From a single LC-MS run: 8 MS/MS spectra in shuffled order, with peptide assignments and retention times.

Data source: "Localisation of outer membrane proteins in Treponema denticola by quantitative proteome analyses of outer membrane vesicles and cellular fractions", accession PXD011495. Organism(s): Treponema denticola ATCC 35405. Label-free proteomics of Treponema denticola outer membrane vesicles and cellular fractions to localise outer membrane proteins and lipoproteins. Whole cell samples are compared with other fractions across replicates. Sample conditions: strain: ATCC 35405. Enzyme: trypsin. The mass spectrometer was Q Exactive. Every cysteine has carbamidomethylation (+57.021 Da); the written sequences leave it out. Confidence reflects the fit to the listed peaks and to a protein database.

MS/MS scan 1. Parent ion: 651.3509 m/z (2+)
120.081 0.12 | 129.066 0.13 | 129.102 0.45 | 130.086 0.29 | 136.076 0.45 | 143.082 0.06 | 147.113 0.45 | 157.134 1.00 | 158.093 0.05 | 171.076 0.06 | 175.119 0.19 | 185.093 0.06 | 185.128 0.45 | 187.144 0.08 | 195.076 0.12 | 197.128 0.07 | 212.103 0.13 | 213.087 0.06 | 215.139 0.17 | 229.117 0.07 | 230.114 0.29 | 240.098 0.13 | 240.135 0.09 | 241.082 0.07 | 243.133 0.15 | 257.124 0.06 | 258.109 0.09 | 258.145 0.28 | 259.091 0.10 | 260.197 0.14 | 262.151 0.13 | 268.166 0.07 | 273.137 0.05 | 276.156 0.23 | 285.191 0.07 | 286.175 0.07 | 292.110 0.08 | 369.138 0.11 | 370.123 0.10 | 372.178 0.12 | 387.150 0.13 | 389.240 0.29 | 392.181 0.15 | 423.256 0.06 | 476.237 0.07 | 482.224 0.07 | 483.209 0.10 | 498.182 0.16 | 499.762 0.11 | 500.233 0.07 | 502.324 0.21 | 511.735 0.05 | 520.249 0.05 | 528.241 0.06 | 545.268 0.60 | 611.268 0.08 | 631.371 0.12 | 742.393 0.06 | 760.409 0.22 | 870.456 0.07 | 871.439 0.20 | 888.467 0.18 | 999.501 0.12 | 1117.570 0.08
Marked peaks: 157.13: a2 | 185.13: b2 | 129.10: y1-18 | 147.11: y1 | 230.11: internal TQ | 130.09: y1-17 | 389.24: y3 | 258.15: y2-18 | 276.16: y2 | 760.41: y6 | 502.32: y4 | 871.44: y7-17 | 888.47: y7 | 215.14: internal LT | 243.13: internal EL | 212.10: internal TQ-18 | 387.15: internal QEE | 240.10: internal QE-18 | 999.50: y8-17 | 631.37: y5 | 372.18: internal EEL | 499.76: y8-18^2 | 369.14: internal QEE-18 | 259.09: internal EE | 258.11: internal QE | 1117.57: y9 | 187.14: internal LT-28 | 500.23: internal QEEL | 870.46: y7-18 | 241.08: internal EE-18 | 197.13: internal LT-18 | 268.17: b3-18 | 286.18: b3 | 257.12: internal QQ | 742.39: y6-18
Best match: ALTQQEELLEK
Conf.: 99%
Eluted at 47.4 min

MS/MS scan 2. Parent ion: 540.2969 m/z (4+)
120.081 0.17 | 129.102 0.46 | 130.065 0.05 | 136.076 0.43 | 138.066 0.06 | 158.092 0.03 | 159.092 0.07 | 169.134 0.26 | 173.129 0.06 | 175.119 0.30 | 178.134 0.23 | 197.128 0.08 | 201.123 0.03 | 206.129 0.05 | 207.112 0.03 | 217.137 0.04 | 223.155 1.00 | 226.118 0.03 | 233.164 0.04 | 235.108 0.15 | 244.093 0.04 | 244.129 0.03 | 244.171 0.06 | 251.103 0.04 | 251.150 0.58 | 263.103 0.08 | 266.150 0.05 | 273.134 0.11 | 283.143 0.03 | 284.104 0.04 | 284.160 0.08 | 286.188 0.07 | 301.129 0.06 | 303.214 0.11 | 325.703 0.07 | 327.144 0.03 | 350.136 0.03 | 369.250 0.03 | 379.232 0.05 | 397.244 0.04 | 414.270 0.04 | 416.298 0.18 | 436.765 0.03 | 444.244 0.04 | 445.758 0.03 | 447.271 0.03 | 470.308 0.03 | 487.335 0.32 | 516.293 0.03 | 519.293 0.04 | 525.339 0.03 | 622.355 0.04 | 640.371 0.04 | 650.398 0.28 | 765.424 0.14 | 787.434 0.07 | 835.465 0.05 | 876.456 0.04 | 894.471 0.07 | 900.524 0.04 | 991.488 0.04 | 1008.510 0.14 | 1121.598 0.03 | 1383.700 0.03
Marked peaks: 223.16: a2 | 251.15: b2 | 136.08: immonium Y | 487.34: y4 | 175.12: y1 | 650.40: y5 | 169.13: internal PV-28 | 416.30: y3 | 120.08: immonium F | 235.11: internal YA | 1008.51: y8 | 765.42: y6 | 303.21: y2 | 284.16: internal PVS | 263.10: internal DF | 197.13: internal PV | 894.47: y7 | 325.70: y5^2 | 286.19: y2-17 | 173.13: internal SL-28 | 244.17: y4^2 | 266.15: internal PVS-18 | 640.37: internal PVSLKD | 519.29: b9^2 | 397.24: internal IPVS | 444.24: internal SLKD | 876.46: y7-18 | 244.09: internal NE | 991.49: y8-17 | 158.09: y1-17 | 516.29: b5-18 | 201.12: internal SL | 244.13: internal KD | 207.11: internal YA-28 | 1383.70: y11 | 525.34: internal PVSLK | 470.31: y4-17 | 1121.60: y9 | 447.27: b4 | 350.14: internal DYA | 445.76: b8^2
Best match: HIPVSLKDFINEDYAIKR
Conf.: 99%
Eluted at 70.2 min

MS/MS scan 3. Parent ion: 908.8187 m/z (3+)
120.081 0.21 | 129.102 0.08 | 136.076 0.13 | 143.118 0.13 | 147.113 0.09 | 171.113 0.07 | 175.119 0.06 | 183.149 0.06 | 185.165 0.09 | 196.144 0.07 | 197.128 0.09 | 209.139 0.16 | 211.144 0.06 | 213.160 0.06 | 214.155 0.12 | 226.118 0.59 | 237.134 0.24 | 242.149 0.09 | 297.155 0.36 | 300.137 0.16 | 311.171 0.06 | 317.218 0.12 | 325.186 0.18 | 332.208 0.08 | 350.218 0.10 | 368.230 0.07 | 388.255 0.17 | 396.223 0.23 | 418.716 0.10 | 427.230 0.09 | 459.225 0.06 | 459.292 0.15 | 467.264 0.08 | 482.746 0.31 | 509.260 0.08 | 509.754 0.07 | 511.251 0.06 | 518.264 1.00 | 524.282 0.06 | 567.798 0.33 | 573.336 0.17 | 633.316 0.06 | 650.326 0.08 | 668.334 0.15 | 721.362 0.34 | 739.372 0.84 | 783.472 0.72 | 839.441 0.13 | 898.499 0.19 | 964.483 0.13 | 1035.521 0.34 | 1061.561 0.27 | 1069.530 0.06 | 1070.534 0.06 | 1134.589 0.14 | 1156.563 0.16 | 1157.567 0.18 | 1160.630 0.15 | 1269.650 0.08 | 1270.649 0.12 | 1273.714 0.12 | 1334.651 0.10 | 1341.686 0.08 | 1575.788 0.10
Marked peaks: 518.26: b11^2 | 739.37: b8 | 783.47: y8 | 226.12: internal PQ | 297.16: internal APQ | 721.36: b8-18 | 1035.52: b11 | 567.80: b12^2 | 482.75: b10^2 | 1061.56: y10 | 237.13: b2 | 396.22: internal PQAV | 898.50: y9 | 325.19: internal PLN | 573.34: y6 | 388.26: y4 | 209.14: a2 | 459.29: y5 | 668.33: b7 | 1160.63: y11 | 1134.59: b12 | 136.08: immonium Y | 964.48: b10 | 143.12: internal AV-28 | 1273.71: y12 | 317.22: y3 | 350.22: b3 | 1334.65: b14-18 | 418.72: b9^2 | 147.11: y1 | 185.17: internal VI-28 | 242.15: internal AGL | 650.33: b7-18 | 509.26: b11-18^2 | 129.10: y1-18 | 332.21: b3-18 | 467.26: internal PLNAA | 171.11: internal AV | 509.75: b11-17^2 | 213.16: internal VI | 633.32: b13^2 | 183.15: internal PL-28 | 524.28: b5 | 211.14: internal PL
Best match: HVISSGSAPQAVMSVLVYDPLNAAGLK
Conf.: 99%
Eluted at 78.7 min

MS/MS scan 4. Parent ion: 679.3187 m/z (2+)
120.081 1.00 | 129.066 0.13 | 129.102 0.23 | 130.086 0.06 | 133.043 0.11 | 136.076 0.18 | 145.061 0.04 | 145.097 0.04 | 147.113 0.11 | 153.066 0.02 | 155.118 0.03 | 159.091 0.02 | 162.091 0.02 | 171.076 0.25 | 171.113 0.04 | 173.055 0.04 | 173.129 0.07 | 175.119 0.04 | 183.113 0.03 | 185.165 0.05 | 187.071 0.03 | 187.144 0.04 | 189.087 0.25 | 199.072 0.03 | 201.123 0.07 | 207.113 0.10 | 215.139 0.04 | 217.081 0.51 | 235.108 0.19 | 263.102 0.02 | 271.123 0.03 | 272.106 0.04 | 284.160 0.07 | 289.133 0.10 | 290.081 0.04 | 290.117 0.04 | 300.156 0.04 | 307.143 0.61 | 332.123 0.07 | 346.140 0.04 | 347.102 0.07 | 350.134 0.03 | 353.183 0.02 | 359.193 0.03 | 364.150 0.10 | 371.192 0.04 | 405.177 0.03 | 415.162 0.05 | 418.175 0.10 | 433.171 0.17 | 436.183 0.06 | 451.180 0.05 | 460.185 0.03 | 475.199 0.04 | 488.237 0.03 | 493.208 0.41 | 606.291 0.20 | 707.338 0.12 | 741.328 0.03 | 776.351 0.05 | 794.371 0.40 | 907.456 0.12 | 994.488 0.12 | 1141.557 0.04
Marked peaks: 120.08: immonium F | 307.14: y2 | 217.08: b2 | 493.21: y4 | 794.37: y7 | 189.09: a2 | 129.10: y1-18 | 606.29: y5 | 235.11: internal FS | 433.17: b4-18 | 994.49: y9 | 907.46: y8 | 707.34: y6 | 147.11: y1 | 133.04: immonium C(cam) | 207.11: internal FS-28 | 418.18: y3-18 | 289.13: y2-18 | 364.15: b3 | 173.13: internal SI-28 | 347.10: internal GEC | 201.12: internal SI | 332.12: internal DFS-18 | 436.18: y3 | 130.09: y1-17 | 451.18: b4 | 290.12: y2-17 | 215.14: internal TL | 346.14: b3-18 | 300.16: internal LGE | 171.11: internal LG | 290.08: internal EC | 187.14: internal TL-28 | 475.20: y4-18 | 1141.56: y10 | 187.07: internal GE | 460.19: internal LGEC | 183.11: internal SI-18 | 350.13: internal DFS | 359.19: internal STLG | 199.07: b2-18 | 263.10: internal DF
Best match: TDFSISTLGECK
Conf.: 99%
Eluted at 61.4 min

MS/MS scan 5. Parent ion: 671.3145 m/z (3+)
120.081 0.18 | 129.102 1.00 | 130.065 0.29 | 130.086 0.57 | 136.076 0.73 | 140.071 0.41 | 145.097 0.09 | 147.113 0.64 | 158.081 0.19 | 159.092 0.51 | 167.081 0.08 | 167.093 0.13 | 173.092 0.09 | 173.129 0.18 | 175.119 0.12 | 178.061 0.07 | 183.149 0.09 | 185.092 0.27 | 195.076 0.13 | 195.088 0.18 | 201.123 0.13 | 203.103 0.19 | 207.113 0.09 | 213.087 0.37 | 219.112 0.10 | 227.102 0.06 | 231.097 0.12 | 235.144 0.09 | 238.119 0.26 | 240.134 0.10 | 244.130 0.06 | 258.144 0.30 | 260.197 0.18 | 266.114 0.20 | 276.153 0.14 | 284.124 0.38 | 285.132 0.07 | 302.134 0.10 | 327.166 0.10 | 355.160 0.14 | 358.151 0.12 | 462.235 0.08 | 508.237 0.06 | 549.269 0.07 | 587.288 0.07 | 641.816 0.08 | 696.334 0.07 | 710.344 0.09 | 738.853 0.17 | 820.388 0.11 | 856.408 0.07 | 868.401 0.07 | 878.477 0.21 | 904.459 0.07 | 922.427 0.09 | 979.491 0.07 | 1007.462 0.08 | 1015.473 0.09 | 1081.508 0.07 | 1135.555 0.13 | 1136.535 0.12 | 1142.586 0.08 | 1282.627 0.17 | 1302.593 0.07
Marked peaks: 129.10: y1-18 | 136.08: immonium Y | 147.11: y1 | 130.09: y1-17 | 159.09: immonium W | 284.12: b3-18 | 213.09: b2-18 | 258.14: y2-18 | 203.10: a2 | 195.09: internal GH | 120.08: immonium F | 1282.63: y10 | 738.85: y12^2 | 276.15: y2 | 355.16: b4-18 | 1135.56: y9 | 167.09: internal GH-28 | 358.15: internal YGH | 231.10: b2 | 820.39: y13^2 | 302.13: b3 | 145.10: internal TA-28 | 710.34: y11^2 | 173.09: internal TA | 922.43: y7 | 462.24: y3 | 641.82: y10^2 | 549.27: y4 | 696.33: y5 | 244.13: internal TAA | 227.10: internal PE
Best match: ETAAYGHFGRPEFSWEK
Conf.: 99%
Eluted at 55.3 min

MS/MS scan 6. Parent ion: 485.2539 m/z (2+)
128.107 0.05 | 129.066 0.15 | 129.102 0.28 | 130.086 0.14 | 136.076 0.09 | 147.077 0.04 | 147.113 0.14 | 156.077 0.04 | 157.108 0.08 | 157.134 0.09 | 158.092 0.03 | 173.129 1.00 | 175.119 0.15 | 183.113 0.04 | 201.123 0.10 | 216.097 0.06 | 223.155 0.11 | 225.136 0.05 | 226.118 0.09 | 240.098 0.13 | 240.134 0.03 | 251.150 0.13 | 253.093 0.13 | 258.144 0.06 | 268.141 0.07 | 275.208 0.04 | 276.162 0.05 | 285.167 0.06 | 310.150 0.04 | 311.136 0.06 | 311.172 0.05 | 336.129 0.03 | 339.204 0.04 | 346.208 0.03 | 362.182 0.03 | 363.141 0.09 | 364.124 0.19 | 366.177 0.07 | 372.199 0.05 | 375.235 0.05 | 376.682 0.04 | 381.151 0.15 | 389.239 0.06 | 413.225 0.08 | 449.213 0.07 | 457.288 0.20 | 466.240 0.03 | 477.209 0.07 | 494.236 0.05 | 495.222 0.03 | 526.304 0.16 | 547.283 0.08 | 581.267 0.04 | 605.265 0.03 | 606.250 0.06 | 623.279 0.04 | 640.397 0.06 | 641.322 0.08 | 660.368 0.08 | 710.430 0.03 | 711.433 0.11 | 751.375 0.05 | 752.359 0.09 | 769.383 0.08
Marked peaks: 173.13: a2 | 129.10: y1-18 | 526.30: y4 | 381.15: internal QDH | 147.11: y1 | 130.09: y1-17 | 201.12: b2 | 752.36: y6-17 | 769.38: y6 | 641.32: y5 | 366.18: internal DHI | 258.14: y2-18 | 389.24: y3 | 494.24: internal LQDH | 751.38: y6-18 | 311.17: b3-18 | 376.68: y6-17^2 | 581.27: b5 | 183.11: b2-18 | 495.22: internal DHIE
Best match: SLQDHIEK
Conf.: 95%
Eluted at 26.3 min

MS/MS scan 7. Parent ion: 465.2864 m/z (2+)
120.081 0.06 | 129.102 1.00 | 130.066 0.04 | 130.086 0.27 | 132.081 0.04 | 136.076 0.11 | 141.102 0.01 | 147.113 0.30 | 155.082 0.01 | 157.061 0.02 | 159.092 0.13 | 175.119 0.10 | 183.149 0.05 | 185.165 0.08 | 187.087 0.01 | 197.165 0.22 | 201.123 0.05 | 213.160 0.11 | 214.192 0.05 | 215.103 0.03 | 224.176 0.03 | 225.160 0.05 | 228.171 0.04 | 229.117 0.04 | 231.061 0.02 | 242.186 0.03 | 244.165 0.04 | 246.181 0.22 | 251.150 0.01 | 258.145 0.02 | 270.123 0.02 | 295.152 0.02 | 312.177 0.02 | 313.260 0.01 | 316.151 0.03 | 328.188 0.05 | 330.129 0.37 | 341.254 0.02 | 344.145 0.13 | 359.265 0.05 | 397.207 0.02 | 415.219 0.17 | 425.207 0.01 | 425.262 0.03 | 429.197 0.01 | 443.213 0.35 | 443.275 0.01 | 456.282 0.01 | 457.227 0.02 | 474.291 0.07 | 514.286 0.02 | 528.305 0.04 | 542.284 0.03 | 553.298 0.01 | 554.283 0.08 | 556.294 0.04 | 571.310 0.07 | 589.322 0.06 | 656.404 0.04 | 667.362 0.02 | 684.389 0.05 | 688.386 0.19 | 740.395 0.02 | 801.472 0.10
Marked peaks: 129.10: y1-18 | 330.13: internal VDD | 443.21: internal IVDD | 147.11: y1 | 130.09: y1-17 | 246.18: y2 | 688.39: y6 | 344.15: internal DDI | 801.47: y7 | 554.28: b5-17 | 571.31: b5 | 474.29: y4 | 589.32: y5 | 359.27: y3 | 214.19: a2 | 684.39: b6 | 225.16: b2-17 | 328.19: internal IVD | 228.17: y2-18 | 224.18: b2-18 | 242.19: b2 | 341.25: b3 | 667.36: b6-17 | 456.28: b4 | 553.30: b5-18 | 313.26: a3
Best match: KIVDDIVK
Conf.: 99%
Eluted at 39.3 min

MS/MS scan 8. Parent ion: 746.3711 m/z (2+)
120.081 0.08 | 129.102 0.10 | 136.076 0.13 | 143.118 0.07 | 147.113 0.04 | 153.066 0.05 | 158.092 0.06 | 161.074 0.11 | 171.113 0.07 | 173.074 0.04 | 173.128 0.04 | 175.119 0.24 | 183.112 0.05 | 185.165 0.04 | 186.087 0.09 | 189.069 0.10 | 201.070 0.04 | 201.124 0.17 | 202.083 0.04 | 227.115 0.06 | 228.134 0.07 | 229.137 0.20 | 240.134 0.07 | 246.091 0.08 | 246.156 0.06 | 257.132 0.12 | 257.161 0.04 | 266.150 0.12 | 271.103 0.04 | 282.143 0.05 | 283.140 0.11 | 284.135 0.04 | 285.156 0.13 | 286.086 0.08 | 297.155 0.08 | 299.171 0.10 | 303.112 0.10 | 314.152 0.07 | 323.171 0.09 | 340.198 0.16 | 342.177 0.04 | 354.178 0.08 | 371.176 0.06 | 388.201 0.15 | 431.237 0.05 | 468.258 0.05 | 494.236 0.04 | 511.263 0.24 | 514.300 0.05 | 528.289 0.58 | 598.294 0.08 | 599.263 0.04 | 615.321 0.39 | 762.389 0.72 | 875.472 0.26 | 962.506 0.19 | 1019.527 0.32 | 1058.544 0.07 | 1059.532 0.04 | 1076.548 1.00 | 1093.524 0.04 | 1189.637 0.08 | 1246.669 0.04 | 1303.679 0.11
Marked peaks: 1076.55: y11 | 762.39: y7 | 528.29: y5 | 615.32: y6 | 1019.53: y10 | 875.47: y8 | 175.12: y1 | 511.26: y5-17 | 962.51: y9 | 201.12: internal SI | 285.16: internal GGLG | 283.14: internal PGQ | 161.07: a2 | 1303.68: y14 | 303.11: b4 | 189.07: b2 | 186.09: internal GQ | 354.18: internal PGQA | 120.08: immonium F | 246.09: b3 | 598.29: y6-17 | 1189.64: y12 | 228.13: internal GGL | 171.11: internal GL | 1058.54: y11-18 | 143.12: internal GL-28 | 246.16: y2 | 158.09: y1-17 | 431.24: y4 | 183.11: internal SI-18 | 1059.53: y11-17 | 202.08: internal GGS | 173.13: internal SI-28 | 599.26: b8-18
Best match: GMGGLGGSIFSPGQAR
Conf.: 99%
Eluted at 66.1 min